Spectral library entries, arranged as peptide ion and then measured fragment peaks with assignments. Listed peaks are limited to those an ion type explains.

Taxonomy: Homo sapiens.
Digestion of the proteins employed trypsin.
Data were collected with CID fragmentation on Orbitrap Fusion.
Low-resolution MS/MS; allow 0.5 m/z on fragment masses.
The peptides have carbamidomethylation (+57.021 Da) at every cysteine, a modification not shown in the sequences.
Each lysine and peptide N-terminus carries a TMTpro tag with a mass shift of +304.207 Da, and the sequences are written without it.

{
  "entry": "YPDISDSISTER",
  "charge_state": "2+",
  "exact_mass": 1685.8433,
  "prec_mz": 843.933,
  "mz": [440.33,468.28,469.37,601.41,605.49,680.39,681.43,692.39,693.28,793.40,995.58,996.64,1007.58,1008.53,1219.63,1220.70,1512.73],
  "int": [17,58,10,36,7,50,9,53,13,25,39,11,57,17,100,37,12],
  "ion": ["a1","b1","b1 M+1","y11-H2O++","y5","b3","b3 M+1","y6","y6 M+1","b4","b6","b6 M+1","y9","y9 M+1","y11","y11 M+1","b11"]
}
Estimated probability: 99%

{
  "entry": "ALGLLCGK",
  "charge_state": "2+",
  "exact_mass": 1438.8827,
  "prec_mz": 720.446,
  "mz": [376.29,451.27,489.36,508.33,546.40,659.49,660.51,668.40,669.51,772.56,773.57,781.47,782.56,894.55,932.58,933.57,951.50,952.59,989.70,1064.63,1065.60],
  "int": [66,33,41,46,40,82,18,90,24,77,30,71,15,26,39,15,100,24,13,64,36],
  "ion": ["b1","y1","b2","y2","b3","b4","b4 M+1","y3","y3 M+1","b5","b5 M+1","y4","y4 M+1","y5","b6","b6 M+1","y6","y6 M+1","b7","y7","y7 M+1"]
}
Estimated probability: 99%

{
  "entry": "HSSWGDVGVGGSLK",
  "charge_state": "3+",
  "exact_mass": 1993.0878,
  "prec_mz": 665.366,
  "mz": [451.31,487.88,537.41,564.41,565.67,596.93,615.24,643.96,651.54,706.95,708.33,716.00,765.46,766.56,772.51],
  "int": [54,23,30,28,60,22,82,100,46,32,20,40,49,21,44],
  "ion": ["y1","b6++","b7++","y2","b8++","y10++","b9++","b10++","y3","b12-H2O++","y4","b12++","y5","y5 M+1","b13++"]
}
Estimated probability: 99%

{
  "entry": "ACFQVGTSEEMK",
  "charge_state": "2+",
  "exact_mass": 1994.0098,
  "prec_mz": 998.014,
  "mz": [376.26,451.40,536.41,582.46,683.42,711.43,811.51,812.49,840.48,882.60,909.51,910.56,911.54,927.55,928.56,967.59,968.53,989.15,1028.62,1067.54,1068.60,1085.65,1086.61,1155.59,1184.72,1185.76,1266.67,1284.70,1285.72,1295.72,1312.76,1413.76,1414.76,1459.89,1460.87,1544.81,1545.76,1619.83,1620.92],
  "int": [16,25,11,23,16,18,59,9,9,10,7,68,12,30,5,21,5,51,16,10,19,100,18,7,45,7,6,19,5,11,15,28,9,14,6,32,10,25,8],
  "ion": ["b1","y1","b2","y2","b3","y3","b4","b4 M+1","y4","a5","y5-H2O","b5","b5 M+1","y5","y5 M+1","b6","b6 M+1","parent-H2O++","y6","y7-H2O","b7","y7","y7 M+1","b8","y8","y8 M+1","b9-H2O","b9","b9 M+1","y9-NH3","y9","b10","b10 M+1","y10","y10 M+1","b11","b11 M+1","y11","y11 M+1"]
}
Estimated probability: 99%